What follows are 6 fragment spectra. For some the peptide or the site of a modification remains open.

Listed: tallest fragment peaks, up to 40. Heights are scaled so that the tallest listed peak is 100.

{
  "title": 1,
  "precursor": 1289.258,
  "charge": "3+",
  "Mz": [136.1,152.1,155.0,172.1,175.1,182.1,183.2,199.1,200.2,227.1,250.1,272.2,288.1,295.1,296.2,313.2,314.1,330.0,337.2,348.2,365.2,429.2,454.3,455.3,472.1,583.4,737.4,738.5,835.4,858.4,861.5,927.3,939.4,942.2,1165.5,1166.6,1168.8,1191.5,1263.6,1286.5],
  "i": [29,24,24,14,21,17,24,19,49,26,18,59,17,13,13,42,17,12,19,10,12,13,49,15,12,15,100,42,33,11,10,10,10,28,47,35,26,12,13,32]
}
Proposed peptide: no peptide assigned
Measured neutral mass: 3864.752 Da

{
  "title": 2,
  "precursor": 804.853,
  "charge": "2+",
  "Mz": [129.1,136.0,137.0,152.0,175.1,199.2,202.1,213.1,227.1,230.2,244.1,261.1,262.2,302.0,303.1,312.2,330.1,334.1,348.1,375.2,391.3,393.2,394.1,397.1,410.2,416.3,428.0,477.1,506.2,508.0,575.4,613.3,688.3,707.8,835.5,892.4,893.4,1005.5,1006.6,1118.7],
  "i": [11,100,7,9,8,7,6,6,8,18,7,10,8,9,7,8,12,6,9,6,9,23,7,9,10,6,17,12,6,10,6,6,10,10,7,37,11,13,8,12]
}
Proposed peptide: NDYLLGFLS(ph)DESR, probability 90%; alternatively NDYLLGFLSDES(ph)R, probability 10%
Positional isomers that this scan does not fully resolve.
Matched intensity: 58%; Bonds covered: 4 of 12; Protein's organism: Mus musculus; Measured neutral mass: 1607.691 Da
Annotation for the leading candidate: 136.0 Imm-Y, 175.1 y1, 202.1 a2, 213.1 b2-NH3, 230.2 b2, 244.1 y2-H2O, 375.2 b3-H2O, 391.3 y3, 393.2 b3, 394.1 b3 M+1, 575.4 y5-H3PO4, 688.3 y6-H3PO4, 835.5 y7-H3PO4, 892.4 y8-H3PO4, 893.4 y8-H3PO4 M+1, 1005.5 y9-H3PO4 or b9-H3PO4, 1118.7 y10-H3PO4

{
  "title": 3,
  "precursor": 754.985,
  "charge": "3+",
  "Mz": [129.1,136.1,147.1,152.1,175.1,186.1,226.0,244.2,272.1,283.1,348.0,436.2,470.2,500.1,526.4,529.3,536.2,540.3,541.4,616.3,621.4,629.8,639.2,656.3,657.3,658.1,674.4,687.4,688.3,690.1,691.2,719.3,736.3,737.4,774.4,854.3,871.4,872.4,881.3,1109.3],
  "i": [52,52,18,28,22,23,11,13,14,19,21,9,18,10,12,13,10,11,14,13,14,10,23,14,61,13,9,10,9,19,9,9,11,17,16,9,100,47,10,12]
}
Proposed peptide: none found
Measured neutral mass: 2261.933 Da

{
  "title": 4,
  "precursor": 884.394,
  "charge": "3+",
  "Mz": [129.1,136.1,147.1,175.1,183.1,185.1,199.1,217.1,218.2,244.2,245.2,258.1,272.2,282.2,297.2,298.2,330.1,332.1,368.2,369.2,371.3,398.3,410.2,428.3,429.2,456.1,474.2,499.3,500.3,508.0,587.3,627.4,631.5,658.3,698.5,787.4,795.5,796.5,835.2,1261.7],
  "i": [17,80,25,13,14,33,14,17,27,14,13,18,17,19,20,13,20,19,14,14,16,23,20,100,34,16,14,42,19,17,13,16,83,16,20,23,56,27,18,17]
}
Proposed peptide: none found
Measured neutral mass: 2650.160 Da

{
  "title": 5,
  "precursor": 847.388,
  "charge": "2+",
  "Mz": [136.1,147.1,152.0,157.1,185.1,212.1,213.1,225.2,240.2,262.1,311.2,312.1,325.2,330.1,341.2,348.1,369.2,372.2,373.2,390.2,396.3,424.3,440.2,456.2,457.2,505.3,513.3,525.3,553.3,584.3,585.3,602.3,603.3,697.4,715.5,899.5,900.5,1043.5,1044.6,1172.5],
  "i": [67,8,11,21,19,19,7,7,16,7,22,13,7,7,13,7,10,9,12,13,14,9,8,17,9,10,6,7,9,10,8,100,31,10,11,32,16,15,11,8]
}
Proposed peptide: ALGS(ph)LEGSPSLPDQDK, probability 95%; alternatively ALGSLEGS(ph)PSLPDQDK, probability 5%
Positional isomers that this scan does not fully resolve.
Matched intensity: 62%; Bonds covered: 10 of 15; Protein's organism: Mus musculus; Measured neutral mass: 1692.761 Da
Annotation for the leading candidate: 147.1 y1, 157.1 a2, 185.1 b2, 225.2 b3-NH3, 262.1 y2, 311.2 b4-H3PO4, 372.2 y3-H2O, 373.2 y3-NH3, 390.2 y3, 424.3 b5-H3PO4, 505.3 y4, 513.3 y10-H2O++, 553.3 b6-H3PO4, 584.3 y5-H2O, 602.3 y5, 603.3 y5 M+1, 697.4 b8-H3PO4 or y6-H2O, 715.5 y6, 899.5 y8, 900.5 y8 M+1, 1043.5 y10, 1044.6 y10 M+1, 1172.5 y11

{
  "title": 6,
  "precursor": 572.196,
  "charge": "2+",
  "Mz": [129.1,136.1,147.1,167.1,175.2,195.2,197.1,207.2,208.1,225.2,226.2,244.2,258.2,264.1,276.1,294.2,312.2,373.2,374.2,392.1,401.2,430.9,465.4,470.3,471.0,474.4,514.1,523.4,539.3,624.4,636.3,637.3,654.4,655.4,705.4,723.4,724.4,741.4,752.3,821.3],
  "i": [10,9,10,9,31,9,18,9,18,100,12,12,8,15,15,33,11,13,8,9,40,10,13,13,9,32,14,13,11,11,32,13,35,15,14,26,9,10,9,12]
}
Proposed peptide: SHS(ph)PSS(ph)PER, probability 90%; alternatively SHS(ph)PS(ph)SPER, probability 5%
Positional isomers that this scan does not fully resolve.
Matched intensity: 47%; Bonds covered: 4 of 8; Protein's organism: Mus musculus; Measured neutral mass: 1142.377 Da
Annotation for the leading candidate: 175.2 y1, 197.1 a2, 207.2 b2-H2O, 225.2 b2, 294.2 b3-H3PO4, 392.1 b3, 401.2 y3, 470.3 y4-H3PO4, 471.0 b4-H2O, 523.4 precursor-H3PO4++, 654.4 y6-H3PO4, 752.3 y6, 821.3 y7-H3PO4

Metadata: The sample under study is from Mus musculus. Recorded on Orbitrap Fusion Lumos. Low-resolution MS/MS; allow 0.5 m/z on fragment masses.